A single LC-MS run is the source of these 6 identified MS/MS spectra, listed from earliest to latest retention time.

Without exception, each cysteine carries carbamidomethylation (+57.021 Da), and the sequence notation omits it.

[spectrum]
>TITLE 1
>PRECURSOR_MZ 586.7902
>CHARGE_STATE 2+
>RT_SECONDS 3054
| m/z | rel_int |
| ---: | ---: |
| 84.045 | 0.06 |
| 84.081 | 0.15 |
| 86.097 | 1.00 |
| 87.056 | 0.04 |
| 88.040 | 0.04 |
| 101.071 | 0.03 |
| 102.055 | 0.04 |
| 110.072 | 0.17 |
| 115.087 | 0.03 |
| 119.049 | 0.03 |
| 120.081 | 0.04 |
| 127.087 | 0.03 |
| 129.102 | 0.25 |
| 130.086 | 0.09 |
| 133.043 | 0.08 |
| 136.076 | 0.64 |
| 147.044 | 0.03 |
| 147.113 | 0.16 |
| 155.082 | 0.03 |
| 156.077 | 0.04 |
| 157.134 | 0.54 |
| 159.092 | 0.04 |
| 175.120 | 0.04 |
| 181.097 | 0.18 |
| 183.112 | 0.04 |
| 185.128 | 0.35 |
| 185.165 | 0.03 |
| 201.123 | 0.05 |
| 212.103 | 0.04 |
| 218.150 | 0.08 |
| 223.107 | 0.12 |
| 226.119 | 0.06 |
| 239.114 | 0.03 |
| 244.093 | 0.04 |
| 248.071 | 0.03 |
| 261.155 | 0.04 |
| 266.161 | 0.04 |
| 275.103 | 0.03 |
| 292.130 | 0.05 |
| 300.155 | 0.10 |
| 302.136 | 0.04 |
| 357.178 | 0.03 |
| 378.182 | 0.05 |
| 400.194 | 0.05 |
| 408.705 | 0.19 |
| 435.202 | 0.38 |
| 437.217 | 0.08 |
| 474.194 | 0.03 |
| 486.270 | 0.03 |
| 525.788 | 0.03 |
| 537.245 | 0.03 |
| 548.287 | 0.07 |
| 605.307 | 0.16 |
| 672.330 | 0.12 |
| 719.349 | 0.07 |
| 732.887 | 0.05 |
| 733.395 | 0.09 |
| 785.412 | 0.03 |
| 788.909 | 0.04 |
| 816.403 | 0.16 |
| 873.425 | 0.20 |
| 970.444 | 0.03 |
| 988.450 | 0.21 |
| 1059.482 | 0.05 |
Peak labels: [(147.113, "y1 +K"), (218.150, "y2 +A"), (378.182, "y3 +C"), (435.202, "y4 +G"), (548.287, "y5 +I"), (605.307, "y6 +G"), (719.349, "y7 +N"), (816.403, "y8 +P"), (408.705, "y8^2"), (873.425, "y9 +G"), (437.217, "y9^2"), (988.450, "y10 +D"), (1059.482, "y11 +A"), (185.128, "b2 +LA"), (300.155, "b3 +D"), (357.178, "b4 +G"), (129.102, "y1-H2O"), (130.086, "y1-NH3"), (201.123, "y2-NH3"), (400.194, "y8-NH3^2"), (970.444, "y10-H2O"), (157.134, "a2"), (127.087, "int GP-CO"), (155.082, "int GP"), (212.103, "int PN"), (244.093, "int ADG"), (84.081, "Imm-K-NH3"), (86.097, "Imm-L/I"), (87.056, "Imm-N"), (88.040, "Imm-D"), (133.043, "Imm-C(cam)")]
Interpretation: LADGPNGIGCAK [99%]
PTMs: only the fixed ones | Species: Nematostella vectensis | Observed mass: 1171.566 Da | Termini: one end was not made by the enzyme

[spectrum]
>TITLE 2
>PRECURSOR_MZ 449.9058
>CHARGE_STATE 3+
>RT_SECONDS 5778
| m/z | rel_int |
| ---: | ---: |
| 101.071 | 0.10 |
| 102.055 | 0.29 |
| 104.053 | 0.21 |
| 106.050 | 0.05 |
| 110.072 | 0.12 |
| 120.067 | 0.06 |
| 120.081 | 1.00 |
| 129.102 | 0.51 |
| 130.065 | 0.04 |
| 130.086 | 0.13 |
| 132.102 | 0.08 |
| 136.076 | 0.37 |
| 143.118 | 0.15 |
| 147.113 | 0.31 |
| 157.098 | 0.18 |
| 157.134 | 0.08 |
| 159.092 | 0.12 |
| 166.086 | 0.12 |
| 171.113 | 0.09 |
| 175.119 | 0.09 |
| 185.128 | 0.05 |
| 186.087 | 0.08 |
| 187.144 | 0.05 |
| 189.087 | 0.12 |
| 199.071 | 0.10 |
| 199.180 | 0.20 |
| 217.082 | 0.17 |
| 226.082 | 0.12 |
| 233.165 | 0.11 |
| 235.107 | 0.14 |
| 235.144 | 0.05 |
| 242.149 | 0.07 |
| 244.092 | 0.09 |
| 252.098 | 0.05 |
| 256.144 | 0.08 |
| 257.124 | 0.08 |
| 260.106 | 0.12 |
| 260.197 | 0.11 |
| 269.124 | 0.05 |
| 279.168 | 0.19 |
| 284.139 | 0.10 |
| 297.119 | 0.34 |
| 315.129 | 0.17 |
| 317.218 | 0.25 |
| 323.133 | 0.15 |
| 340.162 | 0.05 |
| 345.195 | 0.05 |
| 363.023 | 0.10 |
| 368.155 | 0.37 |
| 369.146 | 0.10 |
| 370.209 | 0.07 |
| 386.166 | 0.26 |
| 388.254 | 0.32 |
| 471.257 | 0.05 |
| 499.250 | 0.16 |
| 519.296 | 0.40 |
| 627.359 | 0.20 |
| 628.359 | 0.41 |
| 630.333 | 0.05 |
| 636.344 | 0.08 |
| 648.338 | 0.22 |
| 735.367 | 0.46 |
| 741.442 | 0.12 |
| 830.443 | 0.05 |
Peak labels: [(147.113, "y1 +K"), (260.197, "y2 +L"), (317.218, "y3 +G"), (388.254, "y4 +A"), (519.296, "y5 +M"), (648.338, "y6 +E"), (735.367, "y7 +S"), (244.092, "b2 +EN"), (315.129, "b3 +A"), (386.166, "b4 +A"), (499.250, "b5 +L"), (129.102, "y1-H2O"), (130.086, "y1-NH3"), (630.333, "y6-H2O"), (830.443, "y8-H2O"), (226.082, "b2-H2O"), (297.119, "b3-H2O"), (368.155, "b4-H2O"), (102.055, "a1"), (471.257, "a5"), (143.118, "int GL-CO"), (157.134, "int AL-CO"), (171.113, "int GL"), (185.128, "int AL"), (186.087, "int NA"), (189.087, "int SE-CO"), (199.071, "int SE-H2O"), (217.082, "int SE"), (242.149, "int AGL"), (257.124, "int NAA"), (260.106, "int MAG"), (370.209, "int NAAL"), (104.053, "Imm-M")]
Interpretation: ENAALLSEMAGLK picked at isotope +1 [99%]
PTMs: none | Species: Nematostella vectensis | Observed mass: 1346.696 Da (M+1 peak)

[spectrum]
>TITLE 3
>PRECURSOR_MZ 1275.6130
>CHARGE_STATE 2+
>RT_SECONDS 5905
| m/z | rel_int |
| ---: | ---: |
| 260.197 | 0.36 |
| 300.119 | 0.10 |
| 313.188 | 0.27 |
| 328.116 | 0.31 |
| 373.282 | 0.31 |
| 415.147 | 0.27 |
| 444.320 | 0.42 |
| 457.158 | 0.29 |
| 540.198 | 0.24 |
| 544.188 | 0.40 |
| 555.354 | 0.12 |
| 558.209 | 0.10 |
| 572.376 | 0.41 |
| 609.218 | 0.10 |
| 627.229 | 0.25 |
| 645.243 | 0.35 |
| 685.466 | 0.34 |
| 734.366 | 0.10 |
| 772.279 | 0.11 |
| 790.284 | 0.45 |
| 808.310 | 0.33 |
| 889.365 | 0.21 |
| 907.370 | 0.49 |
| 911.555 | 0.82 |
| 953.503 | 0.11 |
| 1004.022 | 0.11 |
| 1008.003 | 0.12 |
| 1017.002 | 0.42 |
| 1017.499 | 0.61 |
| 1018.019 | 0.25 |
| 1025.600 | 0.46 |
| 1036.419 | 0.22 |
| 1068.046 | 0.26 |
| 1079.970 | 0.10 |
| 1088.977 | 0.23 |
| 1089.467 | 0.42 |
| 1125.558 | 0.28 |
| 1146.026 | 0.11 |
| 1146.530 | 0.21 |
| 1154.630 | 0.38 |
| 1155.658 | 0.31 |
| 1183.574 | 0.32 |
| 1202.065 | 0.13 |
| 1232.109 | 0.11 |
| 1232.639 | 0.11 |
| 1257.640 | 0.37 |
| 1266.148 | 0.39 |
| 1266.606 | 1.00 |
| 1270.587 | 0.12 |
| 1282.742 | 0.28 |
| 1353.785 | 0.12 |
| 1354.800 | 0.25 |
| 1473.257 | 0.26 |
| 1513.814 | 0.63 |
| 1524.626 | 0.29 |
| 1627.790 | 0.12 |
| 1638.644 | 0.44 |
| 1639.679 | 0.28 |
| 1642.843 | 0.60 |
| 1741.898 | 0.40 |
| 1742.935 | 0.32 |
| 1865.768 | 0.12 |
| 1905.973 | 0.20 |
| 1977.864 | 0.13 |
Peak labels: [(260.197, "y2 +IK"), (373.282, "y3 +L"), (444.320, "y4 +A"), (572.376, "y5 +Q"), (685.466, "y6 +I"), (911.555, "y8 +PE"), (1025.600, "y9 +N"), (1154.630, "y10 +E"), (1282.742, "y11 +K"), (1353.785, "y12 +A"), (1513.814, "y13 +C"), (1642.843, "y14 +E"), (1741.898, "y15 +V"), (1068.046, "y18^2 +ETY"), (1125.558, "y19^2 +D"), (300.119, "b3 +SPD"), (415.147, "b4 +D"), (544.188, "b5 +E"), (645.243, "b6 +T"), (808.310, "b7 +Y"), (907.370, "b8 +V"), (1036.419, "b9 +E"), (1524.626, "b13"), (1638.644, "b14 +N"), (1977.864, "b17 +PEI"), (1088.977, "b19^2 +QA"), (1202.065, "b21^2 +LI"), (555.354, "y5-NH3"), (627.229, "b6-H2O"), (790.284, "b7-H2O"), (889.365, "b8-H2O"), (1079.970, "b19-H2O^2"), (1266.606, "precursor-NH3^2"), (313.188, "int IQA"), (328.116, "int PDD"), (457.158, "int PDDE"), (558.209, "int PDDET"), (1354.800, "y12 13C")]
Interpretation: SPDDETYVECAKENPEIQALIK picked at isotope +1 [99%]
PTMs: only the fixed ones | Species: Nematostella vectensis | Observed mass: 2549.211 Da (M+1 peak)

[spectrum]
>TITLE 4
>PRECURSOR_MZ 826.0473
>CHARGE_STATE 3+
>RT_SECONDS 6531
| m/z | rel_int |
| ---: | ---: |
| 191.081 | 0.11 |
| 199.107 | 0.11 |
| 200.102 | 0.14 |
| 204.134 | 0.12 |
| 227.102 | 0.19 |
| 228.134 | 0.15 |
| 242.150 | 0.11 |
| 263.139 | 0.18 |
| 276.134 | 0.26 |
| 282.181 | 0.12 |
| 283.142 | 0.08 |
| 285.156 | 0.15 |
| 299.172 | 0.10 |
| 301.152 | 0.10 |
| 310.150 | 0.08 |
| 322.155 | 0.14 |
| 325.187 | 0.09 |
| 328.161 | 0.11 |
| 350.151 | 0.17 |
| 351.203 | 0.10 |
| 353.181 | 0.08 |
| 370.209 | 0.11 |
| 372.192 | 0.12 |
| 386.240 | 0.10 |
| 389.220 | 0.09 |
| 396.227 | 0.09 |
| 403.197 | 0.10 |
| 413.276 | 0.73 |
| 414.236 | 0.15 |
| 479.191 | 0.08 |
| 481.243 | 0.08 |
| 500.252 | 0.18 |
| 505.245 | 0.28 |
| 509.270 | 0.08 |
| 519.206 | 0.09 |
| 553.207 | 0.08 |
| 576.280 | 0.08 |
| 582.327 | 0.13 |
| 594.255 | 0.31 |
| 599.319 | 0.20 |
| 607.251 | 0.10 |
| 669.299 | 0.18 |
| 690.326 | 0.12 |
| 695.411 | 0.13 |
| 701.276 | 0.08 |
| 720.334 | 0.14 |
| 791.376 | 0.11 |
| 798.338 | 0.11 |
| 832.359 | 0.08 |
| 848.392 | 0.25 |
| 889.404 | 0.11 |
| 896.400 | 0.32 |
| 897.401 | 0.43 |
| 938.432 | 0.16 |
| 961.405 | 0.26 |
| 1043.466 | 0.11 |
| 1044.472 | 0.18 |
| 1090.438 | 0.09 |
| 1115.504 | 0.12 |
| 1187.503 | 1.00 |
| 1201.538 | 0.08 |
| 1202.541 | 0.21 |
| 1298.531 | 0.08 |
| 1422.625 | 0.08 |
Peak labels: [(204.134, "y2 +GK"), (351.203, "y3 +F"), (509.270, "y5 +SA"), (669.299, "y6 +C"), (798.338, "y7 +E"), (961.405, "y8 +Y"), (1090.438, "y9 +E"), (1187.503, "y10 +P"), (594.255, "y10^2"), (350.151, "b2 +YW"), (479.191, "b3 +E"), (607.251, "b4 +Q"), (720.334, "b5 +L"), (791.376, "b6 +A"), (848.392, "b7 +G"), (1298.531, "y11-NH3"), (322.155, "a2"), (242.150, "int LAG"), (276.134, "int AFG"), (299.172, "int GIQ"), (328.161, "int QAQ"), (370.209, "int QLAG"), (519.206, "int PEYE")]
Interpretation: YWEQLAGIQAQPEYECSAFGK picked at isotope +1 [95%]
PTMs: only the fixed ones | Species: Nematostella vectensis | Observed mass: 2475.120 Da (M+1 peak)

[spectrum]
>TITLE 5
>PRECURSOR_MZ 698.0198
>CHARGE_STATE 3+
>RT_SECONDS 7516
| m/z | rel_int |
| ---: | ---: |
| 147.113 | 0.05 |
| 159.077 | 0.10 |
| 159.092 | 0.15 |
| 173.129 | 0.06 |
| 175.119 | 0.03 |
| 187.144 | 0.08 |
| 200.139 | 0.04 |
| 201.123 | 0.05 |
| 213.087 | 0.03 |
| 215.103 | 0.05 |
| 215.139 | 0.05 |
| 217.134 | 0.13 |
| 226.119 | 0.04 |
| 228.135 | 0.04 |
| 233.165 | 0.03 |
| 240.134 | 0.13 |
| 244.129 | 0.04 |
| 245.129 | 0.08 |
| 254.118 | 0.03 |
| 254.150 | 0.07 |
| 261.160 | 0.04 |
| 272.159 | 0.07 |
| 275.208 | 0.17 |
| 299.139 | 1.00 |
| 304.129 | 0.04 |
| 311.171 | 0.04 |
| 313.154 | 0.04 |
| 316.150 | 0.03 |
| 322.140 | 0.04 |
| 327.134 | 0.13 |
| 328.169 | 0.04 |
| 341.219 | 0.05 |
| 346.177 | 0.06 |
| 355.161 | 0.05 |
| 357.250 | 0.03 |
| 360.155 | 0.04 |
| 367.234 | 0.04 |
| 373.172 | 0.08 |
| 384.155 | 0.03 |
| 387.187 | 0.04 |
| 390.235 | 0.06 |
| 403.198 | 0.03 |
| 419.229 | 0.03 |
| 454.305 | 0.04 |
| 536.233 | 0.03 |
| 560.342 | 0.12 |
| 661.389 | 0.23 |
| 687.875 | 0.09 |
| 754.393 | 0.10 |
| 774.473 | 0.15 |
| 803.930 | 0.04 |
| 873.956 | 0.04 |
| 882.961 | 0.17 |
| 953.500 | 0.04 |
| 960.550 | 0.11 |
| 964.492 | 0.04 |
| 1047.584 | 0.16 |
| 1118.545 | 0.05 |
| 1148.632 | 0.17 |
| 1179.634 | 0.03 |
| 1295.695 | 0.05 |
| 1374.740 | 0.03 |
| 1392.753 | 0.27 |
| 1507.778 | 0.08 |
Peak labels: [(147.113, "y1 +K"), (275.208, "y2 +K"), (390.235, "y3 +D"), (560.342, "y5 +GL"), (661.389, "y6 +T"), (774.473, "y7 +L"), (960.550, "y8 +W"), (1047.584, "y9 +S"), (1148.632, "y10 +T"), (1295.695, "y11 +F"), (1392.753, "y12 +P"), (1507.778, "y13 +D"), (754.393, "y13^2"), (803.930, "y14^2 +V"), (882.961, "y16^2 +GT"), (964.492, "y17^2 +Y"), (327.134, "b2 +YY"), (384.155, "b3 +G"), (272.159, "y5-NH3^2"), (1374.740, "y12-H2O"), (687.875, "y12-H2O^2"), (873.956, "y16-H2O^2"), (299.139, "a2"), (159.077, "int GT"), (173.129, "int TV-CO"), (187.144, "int LT-CO"), (201.123, "int TV"), (213.087, "int DP"), (215.103, "int VD"), (215.139, "int LT"), (217.134, "int PF-CO"), (244.129, "int DK"), (245.129, "int PF"), (304.129, "int YGT-H2O"), (316.150, "int TVD"), (322.140, "int YGT"), (346.177, "int PFT"), (360.155, "int DPF"), (373.172, "int GTVD"), (387.187, "int TGLD"), (159.092, "Imm-W")]
Interpretation: YYGTVDPFTSWLTGLDKK picked at isotope +1 [99%]
PTMs: none | Species: Nematostella vectensis | Observed mass: 2091.038 Da (M+1 peak)

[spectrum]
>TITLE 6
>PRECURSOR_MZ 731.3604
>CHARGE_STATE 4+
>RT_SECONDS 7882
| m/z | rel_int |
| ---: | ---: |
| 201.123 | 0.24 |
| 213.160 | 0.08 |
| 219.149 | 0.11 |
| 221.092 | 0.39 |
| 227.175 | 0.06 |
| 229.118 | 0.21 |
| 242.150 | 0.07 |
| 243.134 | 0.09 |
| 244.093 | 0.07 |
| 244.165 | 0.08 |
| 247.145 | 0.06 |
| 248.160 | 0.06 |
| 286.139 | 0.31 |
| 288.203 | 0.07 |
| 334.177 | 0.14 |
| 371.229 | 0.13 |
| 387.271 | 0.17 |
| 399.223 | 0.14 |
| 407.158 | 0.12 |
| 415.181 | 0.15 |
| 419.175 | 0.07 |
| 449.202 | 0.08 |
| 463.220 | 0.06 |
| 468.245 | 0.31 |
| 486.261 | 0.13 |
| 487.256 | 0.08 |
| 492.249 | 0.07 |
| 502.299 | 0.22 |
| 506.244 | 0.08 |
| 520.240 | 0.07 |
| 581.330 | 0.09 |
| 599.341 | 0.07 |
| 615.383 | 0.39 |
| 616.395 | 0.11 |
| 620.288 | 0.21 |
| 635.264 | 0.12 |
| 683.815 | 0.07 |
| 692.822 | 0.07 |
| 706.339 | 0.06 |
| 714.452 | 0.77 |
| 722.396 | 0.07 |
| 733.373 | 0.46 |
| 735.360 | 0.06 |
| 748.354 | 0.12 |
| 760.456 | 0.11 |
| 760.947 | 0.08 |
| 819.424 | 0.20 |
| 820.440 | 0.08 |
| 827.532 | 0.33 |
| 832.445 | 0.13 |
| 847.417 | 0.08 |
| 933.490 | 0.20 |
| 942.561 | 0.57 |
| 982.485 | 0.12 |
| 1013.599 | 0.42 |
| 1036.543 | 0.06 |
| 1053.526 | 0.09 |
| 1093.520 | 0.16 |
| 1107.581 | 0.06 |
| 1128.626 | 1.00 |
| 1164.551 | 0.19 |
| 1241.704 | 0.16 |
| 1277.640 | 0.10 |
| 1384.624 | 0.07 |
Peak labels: [(248.160, "y2 +TK"), (506.244, "y4 +EE"), (620.288, "y5 +N"), (733.373, "y6 +L"), (832.445, "y7 +V"), (933.490, "y8 +T"), (1093.520, "y9 +C"), (1164.551, "y10 +A"), (1277.640, "y11 +I"), (247.145, "b2 +FV"), (706.339, "b6"), (819.424, "b7 +L"), (982.485, "b8 +Y"), (1053.526, "b9 +A"), (1384.624, "b12 +ESD"), (692.822, "b12^2"), (683.815, "b12-H2O^2"), (219.149, "a2"), (334.177, "a3"), (463.220, "int SDFI")]
Interpretation: FVDKDTLYAESDFIIACTVLNEETK picked at isotope +1 [99%]
PTMs: only the fixed ones | Species: Nematostella vectensis | Observed mass: 2921.412 Da (M+1 peak)

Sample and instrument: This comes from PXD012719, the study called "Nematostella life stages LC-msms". organism=Nematostella vectensis. The study compares proteomes, especially toxin abundances, across life stages of the sea anemone Nematostella vectensis. Unfertilized eggs (4 replicates) were re-run separately from other stages to avoid carry-over of abundant adult toxins, and one adult female sample was re-run for comparability with the earlier dataset. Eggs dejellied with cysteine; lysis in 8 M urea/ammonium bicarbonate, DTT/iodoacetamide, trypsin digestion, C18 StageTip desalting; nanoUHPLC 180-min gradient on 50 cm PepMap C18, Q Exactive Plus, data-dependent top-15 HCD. Protease used: trypsin. Ion dissociation was performed by HCD.